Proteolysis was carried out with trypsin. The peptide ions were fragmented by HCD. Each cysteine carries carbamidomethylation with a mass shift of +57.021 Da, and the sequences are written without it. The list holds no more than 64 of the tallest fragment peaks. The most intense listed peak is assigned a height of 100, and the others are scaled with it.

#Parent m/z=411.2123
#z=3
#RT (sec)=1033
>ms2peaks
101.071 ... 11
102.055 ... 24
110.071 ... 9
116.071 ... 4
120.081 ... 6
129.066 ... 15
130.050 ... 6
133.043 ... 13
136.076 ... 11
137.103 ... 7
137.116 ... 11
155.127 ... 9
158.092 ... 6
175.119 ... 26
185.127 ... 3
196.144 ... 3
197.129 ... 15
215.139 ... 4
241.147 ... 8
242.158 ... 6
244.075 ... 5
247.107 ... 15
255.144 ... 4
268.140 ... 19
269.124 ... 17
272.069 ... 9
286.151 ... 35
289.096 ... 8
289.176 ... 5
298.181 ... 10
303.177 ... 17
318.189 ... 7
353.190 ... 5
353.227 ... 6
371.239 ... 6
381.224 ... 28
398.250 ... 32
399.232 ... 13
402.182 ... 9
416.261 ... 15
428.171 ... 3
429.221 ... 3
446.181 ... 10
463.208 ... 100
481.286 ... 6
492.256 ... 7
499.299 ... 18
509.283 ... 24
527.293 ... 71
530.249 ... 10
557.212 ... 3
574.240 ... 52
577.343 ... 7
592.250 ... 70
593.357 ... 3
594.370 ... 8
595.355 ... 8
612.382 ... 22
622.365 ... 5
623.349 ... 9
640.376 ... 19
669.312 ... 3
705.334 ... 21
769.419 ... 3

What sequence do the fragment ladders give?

Precursor m/z 411.2123, charge 3+, neutral mass 1230.615 Da.

The y ladder begins at 19.018 (water plus a proton) and is read from the C-terminus:
y1 175.119: +156.101 = R
y2 303.177: +128.058 = Q
y3 463.208: +160.031 = C(+57.02)
y4 592.250: +129.042 = E
y5 705.334: +113.084 = L/I
What remains between the final y ion and the whole peptide (MH+)? 526.29 = an unresolved gap

Starting from a proton (1.007), the b series reads from the N-terminus:
b2 286.151: +285.144 = a gap (could be E + R, or V + W, in either order)
b3 399.232: +113.081 = L/I
b4 527.293: +128.061 = Q
b5 640.376: +113.083 = L/I
b6 769.419: +129.043 = E
From the last b ion up to MH+ less water: 444.19 = an unresolved gap

These steps get as far as [gap 285.144]LQLECQR, leaving the gaps open. L is written for L/I.

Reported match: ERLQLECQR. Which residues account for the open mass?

285.144: ER, 285.144 by calculation
Calculated mass 1230.614 Da; observed 1230.615 Da.

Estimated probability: 0.99
Fragment annotation:
mz,ion
175.119,y1
303.177,y2
463.208,y3
592.250,y4
705.334,y5
286.151,b2
399.232,b3
527.293,b4
640.376,b5
769.419,b6
158.092,y1-NH3
446.181,y3-NH3
574.240,y4-H2O
268.140,b2-H2O
269.124,b2-NH3
381.224,b3-H2O
509.283,b4-H2O
255.144,b4-H2O++
622.365,b5-H2O
623.349,b5-NH3
102.055,a1
371.239,a3
499.299,a4
612.382,a5
289.096,int CQ
398.250,int RLQ
101.071,immonium Q
133.043,immonium C(cam)